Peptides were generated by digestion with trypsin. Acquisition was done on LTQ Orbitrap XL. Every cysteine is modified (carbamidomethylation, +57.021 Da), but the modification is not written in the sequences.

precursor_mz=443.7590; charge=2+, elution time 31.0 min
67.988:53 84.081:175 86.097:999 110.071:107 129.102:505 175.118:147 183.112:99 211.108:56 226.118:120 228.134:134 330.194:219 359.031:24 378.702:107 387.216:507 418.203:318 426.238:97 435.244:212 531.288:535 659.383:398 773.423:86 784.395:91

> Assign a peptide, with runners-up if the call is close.
LNKLNER (0.99)

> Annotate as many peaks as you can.
imm. L/I at 86.097, y4 at 531.288, y6++ at 387.216, y5 at 659.383, y3 at 418.203, y5++ at 330.194, precursor-NH3++ at 435.244, imm. K-NH3 at 84.081, y1 at 175.118, b2 at 228.134, y6-NH3++ at 378.702, y6 at 773.423, b2-NH3 at 211.108

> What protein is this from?
Succinate dehydrogenase flavoprotein subunit (sdhA, Q88FA7), residues 446 to 452.

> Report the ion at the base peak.
That's imm. L/I at m/z 86.097, in other words the immonium ion of leucine or isoleucine.

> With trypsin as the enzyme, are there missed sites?
Yes, 1; the enzyme did not cut after K3.

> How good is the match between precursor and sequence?
The expected m/z is 443.7589, making the error +0.3 ppm.